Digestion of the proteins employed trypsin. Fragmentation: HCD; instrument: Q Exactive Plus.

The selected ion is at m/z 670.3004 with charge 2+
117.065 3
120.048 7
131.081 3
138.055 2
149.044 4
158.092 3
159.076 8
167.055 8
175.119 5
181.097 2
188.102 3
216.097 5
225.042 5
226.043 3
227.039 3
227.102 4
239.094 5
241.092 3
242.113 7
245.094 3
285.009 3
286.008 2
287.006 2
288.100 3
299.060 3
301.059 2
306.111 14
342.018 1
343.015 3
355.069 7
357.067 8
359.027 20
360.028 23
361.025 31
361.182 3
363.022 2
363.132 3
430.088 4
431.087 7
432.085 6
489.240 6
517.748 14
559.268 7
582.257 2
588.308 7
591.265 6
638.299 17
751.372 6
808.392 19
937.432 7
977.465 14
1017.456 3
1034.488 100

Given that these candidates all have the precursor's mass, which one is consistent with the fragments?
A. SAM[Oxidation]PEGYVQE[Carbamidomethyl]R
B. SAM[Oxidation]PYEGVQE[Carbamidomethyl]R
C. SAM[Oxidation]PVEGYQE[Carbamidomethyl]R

A, sequence SAM[Oxidation]PEGYVQE[Carbamidomethyl]R. Matches among the b and y ions: 12 for A, 10 for B and 9 for C.

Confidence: 0.90
Peak assignments: 175.12 (y(1)), 361.18 (y(2)), 489.24 (y(3)), 588.31 (y(4)), 751.37 (y(5)), 808.39 (y(6)), 937.43 (y(7)), 1034.49 (y(8)), 517.75 (y(8) 2+), 591.27 (y(9) 2+), 159.08 (b(2)), 306.11 (b(3)), 158.09 (y(1)-NH3), 1017.46 (y(8)-NH3), 559.27 (y(9)-CH4SO 2+), 582.26 (y(9)-H2O 2+), 242.11 (b(3)-CH4SO), 288.10 (b(3)-H2O), 131.08 (a(2)), 638.30 (parent-CH4SO 2+), 227.10 (PE internal), 245.09 (M[Oxidation]P internal)